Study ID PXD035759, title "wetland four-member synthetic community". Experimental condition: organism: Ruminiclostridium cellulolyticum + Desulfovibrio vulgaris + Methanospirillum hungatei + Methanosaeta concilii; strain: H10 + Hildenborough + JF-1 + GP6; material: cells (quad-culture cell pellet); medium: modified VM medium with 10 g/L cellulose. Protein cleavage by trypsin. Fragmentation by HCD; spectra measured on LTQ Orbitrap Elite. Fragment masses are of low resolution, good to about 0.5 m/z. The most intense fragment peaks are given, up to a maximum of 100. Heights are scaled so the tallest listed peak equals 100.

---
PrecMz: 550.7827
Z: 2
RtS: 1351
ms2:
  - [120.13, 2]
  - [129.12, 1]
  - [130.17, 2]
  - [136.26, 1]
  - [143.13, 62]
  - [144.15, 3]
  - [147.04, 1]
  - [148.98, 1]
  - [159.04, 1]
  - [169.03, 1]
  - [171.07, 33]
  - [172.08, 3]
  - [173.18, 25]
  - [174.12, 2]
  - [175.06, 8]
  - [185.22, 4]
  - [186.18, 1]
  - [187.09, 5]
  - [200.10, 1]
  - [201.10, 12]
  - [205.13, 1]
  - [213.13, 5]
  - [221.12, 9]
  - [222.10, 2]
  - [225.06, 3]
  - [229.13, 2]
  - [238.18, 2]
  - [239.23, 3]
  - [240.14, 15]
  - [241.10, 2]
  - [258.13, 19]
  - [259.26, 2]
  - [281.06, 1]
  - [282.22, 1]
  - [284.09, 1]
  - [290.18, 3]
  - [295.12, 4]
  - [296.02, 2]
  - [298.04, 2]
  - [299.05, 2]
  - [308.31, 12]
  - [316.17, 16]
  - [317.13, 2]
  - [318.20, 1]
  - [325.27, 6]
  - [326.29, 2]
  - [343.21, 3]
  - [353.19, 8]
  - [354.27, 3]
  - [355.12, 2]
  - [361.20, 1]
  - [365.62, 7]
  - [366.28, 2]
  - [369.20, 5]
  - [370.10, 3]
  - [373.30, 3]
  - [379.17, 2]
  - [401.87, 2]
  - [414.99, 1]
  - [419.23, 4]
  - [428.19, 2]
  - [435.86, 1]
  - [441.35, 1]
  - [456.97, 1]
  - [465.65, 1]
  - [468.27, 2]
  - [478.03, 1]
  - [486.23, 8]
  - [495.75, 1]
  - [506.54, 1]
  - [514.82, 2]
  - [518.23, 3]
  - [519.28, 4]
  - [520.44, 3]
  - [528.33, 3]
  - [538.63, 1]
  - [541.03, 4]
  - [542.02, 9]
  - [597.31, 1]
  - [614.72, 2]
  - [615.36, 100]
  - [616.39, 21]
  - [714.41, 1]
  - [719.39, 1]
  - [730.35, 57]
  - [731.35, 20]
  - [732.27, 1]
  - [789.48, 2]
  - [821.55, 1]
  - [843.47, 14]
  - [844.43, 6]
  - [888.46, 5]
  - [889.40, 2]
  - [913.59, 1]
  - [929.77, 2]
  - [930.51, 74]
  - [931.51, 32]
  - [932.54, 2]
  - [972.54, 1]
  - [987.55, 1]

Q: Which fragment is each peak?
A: y1 +R = 175.06; y2 +D = 290.18; y3 +E = 419.23; y4 +V = 518.23; y5 +P = 615.36; y5²⁺ = 308.31; y6 +D = 730.35; y7 +I = 843.47; y8 +S = 930.51; b2 +AV = 171.07; b3 +S = 258.13; b5 +ID = 486.23; b3-H2O = 240.14; b4-H2O = 353.19; a2 = 143.13; a4 = 343.21; prec-H2O²⁺ = 542.02; y5 isotope = 616.39; y6 isotope = 731.35; y7 isotope = 844.43; y8 isotope = 931.51

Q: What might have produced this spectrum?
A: AVSIDPVEDR, probability 99%

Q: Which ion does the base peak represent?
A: m/z 615.36 is assigned as y5, that is, the last 5 residues (PVEDR), charge 1+.

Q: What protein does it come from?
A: Uncharacterized protein (Ccel_1512, B8I238, Ruminiclostridium cellulolyticum), residues 138 to 147.